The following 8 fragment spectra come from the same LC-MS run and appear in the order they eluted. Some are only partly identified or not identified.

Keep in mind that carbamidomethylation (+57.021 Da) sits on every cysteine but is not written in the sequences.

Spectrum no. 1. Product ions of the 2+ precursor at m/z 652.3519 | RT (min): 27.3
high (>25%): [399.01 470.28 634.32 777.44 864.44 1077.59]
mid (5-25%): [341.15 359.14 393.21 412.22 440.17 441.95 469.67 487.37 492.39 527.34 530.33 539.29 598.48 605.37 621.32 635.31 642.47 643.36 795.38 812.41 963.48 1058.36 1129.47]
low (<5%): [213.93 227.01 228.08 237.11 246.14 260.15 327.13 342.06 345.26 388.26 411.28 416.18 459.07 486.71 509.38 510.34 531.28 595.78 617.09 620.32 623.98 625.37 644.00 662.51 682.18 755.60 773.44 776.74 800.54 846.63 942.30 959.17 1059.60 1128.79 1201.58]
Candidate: ILNVSDGIM[Oxidation]VAR - very likely
Elemental formula: C55H98N16O18S | Calculated mass: 1302.6966 Da | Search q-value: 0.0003 | Source protein: Pyruvate kinase (pyk, A0A5D0WHD3) | Location: 231-242
Labelled peaks:
ion	m/z
b2	227.01
y2	246.14
b3	341.15
y3	345.26
a4	412.22
b4	440.17
y4	492.39
b5-H2O	509.38
b5	527.34
y10-H2O++	530.33
y10++	539.29
y11++	595.78
y5	605.37
b6-NH3	625.37
b6	642.47
y6	662.51
y7	777.44
b8-NH3	795.38
b8	812.41
y8	864.44
y9	963.48
b10	1058.36
y10	1077.59
b11	1129.47

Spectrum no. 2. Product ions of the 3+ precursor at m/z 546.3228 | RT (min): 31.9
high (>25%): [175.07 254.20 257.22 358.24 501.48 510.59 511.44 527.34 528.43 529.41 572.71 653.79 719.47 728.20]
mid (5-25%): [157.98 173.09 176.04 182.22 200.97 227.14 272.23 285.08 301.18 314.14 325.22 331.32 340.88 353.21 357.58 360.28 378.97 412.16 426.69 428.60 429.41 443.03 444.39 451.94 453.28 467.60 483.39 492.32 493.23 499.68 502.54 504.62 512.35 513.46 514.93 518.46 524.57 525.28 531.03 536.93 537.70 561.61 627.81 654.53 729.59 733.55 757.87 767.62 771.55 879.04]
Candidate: IILNAAGNINAQIVGR - very likely
Elemental formula: C71H125N23O21 | Calculated mass: 1635.9420 Da | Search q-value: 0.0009 | Source protein: Aldehyde-alcohol dehydrogenase (adhE, A0A136WFY6) | Location: 299-314
Labelled peaks:
ion	m/z
y3	331.32
y4	444.39
y9++	493.23
y5	572.71
b7	653.79
y7	757.87
b8	767.62

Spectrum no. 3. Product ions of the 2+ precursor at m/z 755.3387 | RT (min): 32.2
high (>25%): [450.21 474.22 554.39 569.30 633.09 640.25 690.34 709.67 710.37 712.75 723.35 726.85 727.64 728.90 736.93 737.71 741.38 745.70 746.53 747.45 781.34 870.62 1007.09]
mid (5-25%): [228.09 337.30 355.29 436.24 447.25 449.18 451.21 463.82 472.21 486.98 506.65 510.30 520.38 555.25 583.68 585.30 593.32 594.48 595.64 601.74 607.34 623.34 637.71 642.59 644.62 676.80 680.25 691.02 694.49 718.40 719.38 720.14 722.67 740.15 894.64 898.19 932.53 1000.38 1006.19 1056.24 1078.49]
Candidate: FYTDLEFGTGGM[Oxidation]R - very likely
Elemental formula: C67H96N16O22S | Calculated mass: 1508.6606 Da | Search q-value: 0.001
Labelled peaks:
ion	m/z
y4	436.24
y5-NH3	520.38
y6	594.48
b5	640.25
y7	741.38
precursor-H2O++	746.53
y8	870.62

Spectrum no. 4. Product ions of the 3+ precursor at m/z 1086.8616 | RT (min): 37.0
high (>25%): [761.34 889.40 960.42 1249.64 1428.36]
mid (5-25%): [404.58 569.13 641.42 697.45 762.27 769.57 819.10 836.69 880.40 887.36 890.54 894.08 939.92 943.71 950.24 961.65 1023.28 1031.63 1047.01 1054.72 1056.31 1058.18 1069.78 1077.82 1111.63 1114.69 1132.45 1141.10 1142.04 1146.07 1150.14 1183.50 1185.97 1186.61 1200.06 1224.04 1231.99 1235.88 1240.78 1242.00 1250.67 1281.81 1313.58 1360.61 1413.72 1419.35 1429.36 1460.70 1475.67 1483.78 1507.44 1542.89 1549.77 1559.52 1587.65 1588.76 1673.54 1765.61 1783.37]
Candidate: YLNDEYLSAFDKQPVDSEIAAQPM[Oxidation]LTQR - very likely
Elemental formula: C143H220N36O49S | Calculated mass: 3257.5551 Da | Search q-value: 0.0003
Labelled peaks:
ion	m/z
y6	761.34
y6 13C	762.27
y15++	836.69
y7	889.40
y7 13C	890.54
b16++	950.24
y8	960.42
y9	1031.63
b18++	1058.18
b19++	1114.69
b20-H2O++	1141.10
b20++	1150.14
b21++	1185.97
b22-H2O++	1240.78
b22++	1249.64
b11-H2O	1313.58
y12	1360.61
b25-H2O++	1419.35
b25++	1428.36
y13	1475.67
b27++	1542.89
b13	1587.65

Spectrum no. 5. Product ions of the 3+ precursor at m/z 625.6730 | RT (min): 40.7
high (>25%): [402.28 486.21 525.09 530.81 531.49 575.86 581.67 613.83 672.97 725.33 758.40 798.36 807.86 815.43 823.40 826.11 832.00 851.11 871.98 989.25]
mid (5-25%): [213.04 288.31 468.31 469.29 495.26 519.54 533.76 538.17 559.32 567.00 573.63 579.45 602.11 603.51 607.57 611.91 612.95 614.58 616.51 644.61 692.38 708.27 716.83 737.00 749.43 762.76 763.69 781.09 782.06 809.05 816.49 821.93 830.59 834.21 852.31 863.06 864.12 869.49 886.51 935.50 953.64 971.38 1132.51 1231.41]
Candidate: IVNVDALTYAGNLENLR - near certain
Elemental formula: C82H135N23O27 | Calculated mass: 1873.9898 Da | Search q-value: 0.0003 | Source protein: dTDP-glucose 4,6-dehydratase (rfbB, A0A5D0WV44) | Location: 30-46
Labelled peaks:
ion	m/z
b2	213.04
y2	288.31
y3	402.28
b9-H2O++	486.21
b9++	495.26
y9++	525.09
b10++	530.81
b11++	559.32
y10++	575.86
b12++	616.51
b13++	672.97
b7 or y13++	725.33
y6	758.40
y7	815.43
y7 13C	816.49
y15++	832.00
b16++	851.11
y8	886.51

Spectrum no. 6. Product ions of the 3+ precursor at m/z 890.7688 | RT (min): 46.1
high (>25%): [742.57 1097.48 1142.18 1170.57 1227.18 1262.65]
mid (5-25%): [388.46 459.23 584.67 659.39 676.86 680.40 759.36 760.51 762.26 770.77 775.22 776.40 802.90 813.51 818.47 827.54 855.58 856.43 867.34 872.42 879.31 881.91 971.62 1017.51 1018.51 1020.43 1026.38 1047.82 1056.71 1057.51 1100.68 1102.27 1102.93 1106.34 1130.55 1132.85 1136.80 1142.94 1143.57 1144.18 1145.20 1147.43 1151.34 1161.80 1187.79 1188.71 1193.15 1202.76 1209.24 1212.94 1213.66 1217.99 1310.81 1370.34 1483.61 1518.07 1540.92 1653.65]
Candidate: FSM[Oxidation]PGMM[Oxidation]DTILNLGLNDETVAGIAK - toss-up; or FSM[Oxidation]PGM[Oxidation]MDTILNLGLNDETVAGIAK - long shot; or FSMPGM[Oxidation]M[Oxidation]DTILNLGLNDETVAGIAK - long shot
These differ only in where the modification sits.
Labelled peaks under the best match:
ion	m/z
y4	388.46
y5	459.23
y7	659.39
b12-H2O++	676.86
b13++	742.57
b14++	770.77
b15-H2O++	818.47
b15++	827.54
y10	1017.51
y10 13C	1018.51
b20-H2O++	1097.48
y11	1130.55
b21++	1142.18
b10	1143.57
y22++	1145.20
b22-H2O++	1161.80
b22++	1170.57
y12	1187.79
y12 13C	1188.71
b23++	1227.18
b13	1483.61
b14	1540.92
b15	1653.65

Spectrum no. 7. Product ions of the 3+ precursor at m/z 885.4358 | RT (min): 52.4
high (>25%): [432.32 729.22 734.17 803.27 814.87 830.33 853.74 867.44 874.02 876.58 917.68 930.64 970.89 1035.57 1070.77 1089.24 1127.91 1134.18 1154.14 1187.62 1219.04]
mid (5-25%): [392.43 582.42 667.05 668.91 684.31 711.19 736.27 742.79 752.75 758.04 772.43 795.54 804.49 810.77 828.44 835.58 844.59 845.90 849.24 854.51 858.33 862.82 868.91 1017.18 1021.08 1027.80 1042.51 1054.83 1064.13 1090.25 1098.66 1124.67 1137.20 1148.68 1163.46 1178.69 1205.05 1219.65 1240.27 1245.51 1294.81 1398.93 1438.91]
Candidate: FSM[Oxidation]PGMMDTILNLGLNDETVAGIAK - toss-up; or FSMPGM[Oxidation]MDTILNLGLNDETVAGIAK - long shot; or FSMPGMM[Oxidation]DTILNLGLNDETVAGIAK - long shot
These differ only in where the modification sits.
Labelled peaks under the best match:
ion	m/z
b12-H2O++	668.91
b13++	734.17
b16-H2O++	867.44
b16++	876.58
b20++	1098.66
b21++	1134.18
y22++	1137.20
y12	1187.62
b23++	1219.04

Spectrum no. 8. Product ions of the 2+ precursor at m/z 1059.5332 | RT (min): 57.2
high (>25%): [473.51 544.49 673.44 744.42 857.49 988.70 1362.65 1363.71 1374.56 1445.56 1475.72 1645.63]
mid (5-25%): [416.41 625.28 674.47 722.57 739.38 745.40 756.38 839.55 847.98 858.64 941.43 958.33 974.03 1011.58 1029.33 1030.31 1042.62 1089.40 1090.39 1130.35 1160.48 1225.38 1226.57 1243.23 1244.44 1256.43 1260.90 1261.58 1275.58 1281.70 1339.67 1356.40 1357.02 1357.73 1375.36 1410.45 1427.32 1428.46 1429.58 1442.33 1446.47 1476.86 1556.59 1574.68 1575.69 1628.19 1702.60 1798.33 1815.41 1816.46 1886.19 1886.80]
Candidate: NSVDNLISDATMLAEAGIAGR - near certain
Elemental formula: C87H148N26O33S | Calculated mass: 2117.0423 Da | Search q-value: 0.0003
Labelled peaks:
ion	m/z
y4	416.41
y6	544.49
b6-H2O	625.28
y7	673.44
y7 13C	674.47
b7-NH3	739.38
y8	744.42
y8 13C	745.40
b7	756.38
y9-H2O	839.55
y9	857.49
y9 13C	858.64
b9-NH3	941.43
b9	958.33
y10	988.70
b10-H2O	1011.58
b10	1029.33
b10 13C	1030.31
y11	1089.40
y11 13C	1090.39
b11	1130.35
y12	1160.48
b12-NH3	1244.44
b12	1261.58
y13	1275.58
b13-NH3	1357.73
y14	1362.65
y14 13C	1363.71
b13	1374.56
b14	1445.56
b14 13C	1446.47
y15	1475.72
y15 13C	1476.86
b15-H2O	1556.59
b15	1574.68
b16	1645.63
b17 or y17	1702.60
b19	1886.80

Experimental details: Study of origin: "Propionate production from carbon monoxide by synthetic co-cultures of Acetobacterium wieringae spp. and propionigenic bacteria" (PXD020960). Species in the dataset: Acetobacterium wieringae and Anaerotignum neopropionicum DSM 3847. Recorded for this sample: strain: Acetobacterium wieringae strain JM + Anaerotignum neopropionicum DSM 3847; material: cell pellet; treatment: carbon monoxide with 20 mM acetate; medium: basal medium with 1 mM formate, 0.1 g/L yeast extract, 20 mM acetate, CO/N2/CO2 (50:30:20) headspace; time: day 4; extract: SDS lysate, in-gel trypsin digest; fraction: gel slice 1. Cleaved with trypsin. Data were collected with CID fragmentation on LTQ Orbitrap. Expect fragment mass errors of up to 0.5 m/z.